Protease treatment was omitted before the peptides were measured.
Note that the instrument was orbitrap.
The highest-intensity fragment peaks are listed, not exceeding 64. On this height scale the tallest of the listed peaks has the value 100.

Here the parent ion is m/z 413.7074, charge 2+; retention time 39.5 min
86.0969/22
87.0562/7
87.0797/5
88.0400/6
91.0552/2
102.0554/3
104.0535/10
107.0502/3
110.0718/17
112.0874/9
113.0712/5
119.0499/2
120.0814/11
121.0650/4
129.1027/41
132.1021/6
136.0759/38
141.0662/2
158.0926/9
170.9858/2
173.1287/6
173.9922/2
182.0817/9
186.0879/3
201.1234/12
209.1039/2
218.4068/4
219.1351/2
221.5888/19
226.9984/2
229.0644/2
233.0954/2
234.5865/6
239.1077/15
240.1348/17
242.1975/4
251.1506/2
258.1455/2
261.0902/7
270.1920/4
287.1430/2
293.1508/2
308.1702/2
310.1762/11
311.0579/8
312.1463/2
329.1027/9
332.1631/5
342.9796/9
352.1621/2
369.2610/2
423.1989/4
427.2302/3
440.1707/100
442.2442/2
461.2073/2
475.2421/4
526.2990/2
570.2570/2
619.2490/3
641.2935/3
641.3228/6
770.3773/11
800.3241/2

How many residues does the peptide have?
It contains 8 residues.

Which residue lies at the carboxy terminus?
Leucine or isoleucine, symbol L/I.

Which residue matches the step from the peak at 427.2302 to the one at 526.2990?
The residue matching the gap of 99.0688 is valine (V), residue mass 99.0684.

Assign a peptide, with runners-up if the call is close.
NADVHASL
Assignment confidence: 95%
Close rivals: none

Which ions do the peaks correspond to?
86.0969 -> immonium L/I | 87.0562 -> a1 | 88.0400 -> immonium D | 110.0718 -> immonium H | 132.1021 -> y1 | 158.0926 -> a2 | 186.0879 -> b2 | 201.1234 -> y2-18 | 219.1351 -> y2 | 427.2302 -> y4 | 526.2990 -> y5 | 641.3228 -> y6

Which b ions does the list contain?
b2.

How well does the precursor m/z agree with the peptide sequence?
We calculate m/z 413.7063, so the error is +2.6 ppm.

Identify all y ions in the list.
y1, y2, y4, y5 and y6.